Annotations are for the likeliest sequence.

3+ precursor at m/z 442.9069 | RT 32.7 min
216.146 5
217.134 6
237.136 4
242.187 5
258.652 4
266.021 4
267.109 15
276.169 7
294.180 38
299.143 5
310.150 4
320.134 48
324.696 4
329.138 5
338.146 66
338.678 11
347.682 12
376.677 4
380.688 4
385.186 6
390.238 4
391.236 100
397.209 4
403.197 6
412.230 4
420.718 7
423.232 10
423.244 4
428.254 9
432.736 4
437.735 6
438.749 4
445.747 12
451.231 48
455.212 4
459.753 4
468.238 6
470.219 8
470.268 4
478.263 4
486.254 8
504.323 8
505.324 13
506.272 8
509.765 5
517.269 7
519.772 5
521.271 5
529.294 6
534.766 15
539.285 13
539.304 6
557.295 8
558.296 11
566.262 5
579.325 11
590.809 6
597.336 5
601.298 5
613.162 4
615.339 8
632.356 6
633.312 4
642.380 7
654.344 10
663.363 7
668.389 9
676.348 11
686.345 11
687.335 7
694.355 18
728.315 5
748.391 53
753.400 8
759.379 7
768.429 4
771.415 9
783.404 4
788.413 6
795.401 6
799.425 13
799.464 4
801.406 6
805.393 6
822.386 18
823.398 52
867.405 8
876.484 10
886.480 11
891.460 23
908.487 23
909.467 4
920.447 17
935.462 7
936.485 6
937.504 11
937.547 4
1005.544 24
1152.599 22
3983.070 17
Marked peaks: 294.180 = y2 +FK, 391.236 = y3 +P, 504.323 = y4 +I, 748.391 = y6 +DE, 876.484 = y7 +K, 438.749 = y7^2, 267.109 = b2 +HE, 338.146 = b3 +A, 451.231 = b4 +L, 579.325 = b5 +K, 694.355 = b6 +D, 347.682 = b6^2, 823.398 = b7 +E, 936.485 = b8 +I, 517.269 = b9^2 +P, 590.809 = b10^2 +F, 276.169 = y2-H2O, 615.339 = y5-H2O, 320.134 = b3-H2O, 676.348 = b6-H2O, 338.678 = b6-H2O^2, 805.393 = b7-H2O, 403.197 = b7-H2O^2, 310.150 = a3, 795.401 = a7, 908.487 = a8, 242.187 = internal LK, 428.254 = internal ALKD, 455.212 = internal DEIP, 486.254 = internal LKDE
Suggested sequence: HEALKDEIPFK (prob. 99%)
Molecular formula: C61H95N15O18
Calculated monoisotopic mass: 1325.6980 Da
Bond coverage: 9 of 10
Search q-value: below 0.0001
Residues whose order the peaks leave open: H1-E2

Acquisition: Organism of origin: Adineta vaga. Sample details: material: whole animal soluble protein extract. Proteolysis: trypsin. Tandem mass spectra were obtained on timsTOF Pro.